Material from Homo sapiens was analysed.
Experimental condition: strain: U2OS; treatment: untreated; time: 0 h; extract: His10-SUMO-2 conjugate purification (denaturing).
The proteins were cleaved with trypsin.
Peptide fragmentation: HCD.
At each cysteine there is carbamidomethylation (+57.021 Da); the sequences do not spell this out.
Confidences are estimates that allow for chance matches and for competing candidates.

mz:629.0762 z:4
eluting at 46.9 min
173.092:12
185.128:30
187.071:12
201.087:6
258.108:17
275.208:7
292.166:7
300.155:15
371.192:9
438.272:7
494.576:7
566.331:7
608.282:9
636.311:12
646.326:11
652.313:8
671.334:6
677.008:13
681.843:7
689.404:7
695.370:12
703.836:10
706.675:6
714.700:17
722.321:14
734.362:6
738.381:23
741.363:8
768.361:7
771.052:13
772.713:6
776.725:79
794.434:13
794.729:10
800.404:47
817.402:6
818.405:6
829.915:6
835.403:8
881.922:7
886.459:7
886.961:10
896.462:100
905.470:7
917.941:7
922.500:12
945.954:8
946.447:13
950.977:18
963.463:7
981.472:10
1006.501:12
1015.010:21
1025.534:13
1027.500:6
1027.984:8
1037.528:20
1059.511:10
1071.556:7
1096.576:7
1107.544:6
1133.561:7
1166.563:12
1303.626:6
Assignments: 776.73 y19 3+, 800.40 y20 3+, 185.13 b2, 738.38 b13 2+, 1015.01 y16 2+, 1037.53 y8, 950.98 y15 2+, 258.11 internal QE, 714.70 y17 3+, 300.16 b3, 677.01 y16 3+, 794.43 y6, 922.50 y7, 695.37 y5, 1006.50 y16-NH3 2+, 187.07 internal AD, 1166.56 y9, 886.96 y14 2+ isotope, 371.19 b4, 652.31 y10 2+, 886.46 y14 2+, 905.47 y7-NH3, 438.27 y3, 1071.56 y17 2+, 292.17 internal YK, 566.33 y4, 275.21 y2, 1303.63 y10, 829.92 y13 2+
Sequence: LADALQELRAQHEDQVEQYKK at M+1
ID confidence: 90%
Modifications: none | Formula: C108H174N32O37 | Protein: Prelamin-A/C (LMNA, P02545) | Protein positions: 241-261 | Protein's organism: Homo sapiens | Observed mass: 2512.276 Da (M+1 peak)